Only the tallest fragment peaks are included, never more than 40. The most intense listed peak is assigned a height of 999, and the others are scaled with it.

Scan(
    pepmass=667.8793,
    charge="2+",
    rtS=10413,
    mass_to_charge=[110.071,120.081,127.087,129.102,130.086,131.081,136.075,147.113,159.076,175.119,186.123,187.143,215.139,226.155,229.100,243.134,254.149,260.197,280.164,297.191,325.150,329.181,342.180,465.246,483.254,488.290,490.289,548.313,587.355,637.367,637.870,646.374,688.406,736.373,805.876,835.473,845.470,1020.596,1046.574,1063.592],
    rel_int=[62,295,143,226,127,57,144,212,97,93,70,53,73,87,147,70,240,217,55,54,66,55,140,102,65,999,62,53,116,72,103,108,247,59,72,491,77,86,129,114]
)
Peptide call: GTLGK[+43.0058]FTVPMLK
Estimated confidence: 55%
Alternatives: [+43.0058]-GTLGKFTVPMLK - 40%
The doubt is over which residue is modified.
Protein: X-ray repair cross-complementing protein 6 (XRCC6, P12956); Species: Homo sapiens
Fragment matches for the leading candidate:
- 120.081: immonium F
- 129.102: y1-H2O
- 130.086: y1-NH3
- 131.081: a2
- 147.113: y1
- 159.076: b2
- 187.143: int(TL-CO)
- 215.139: int(TL)
- 229.100: int(PM)
- 254.149: b3-H2O
- 260.197: y2
- 329.181: b4
- 483.254: b5-NH3
- 488.290: y4
- 587.355: y5
- 688.406: y6
- 835.473: y7
- 1046.574: y9-NH3
- 1063.592: y9

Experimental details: The sample under study is from Homo sapiens. Conditions of this sample: strain: LoVo. For digestion, trypsin was used. Fragmentation was done with HCD.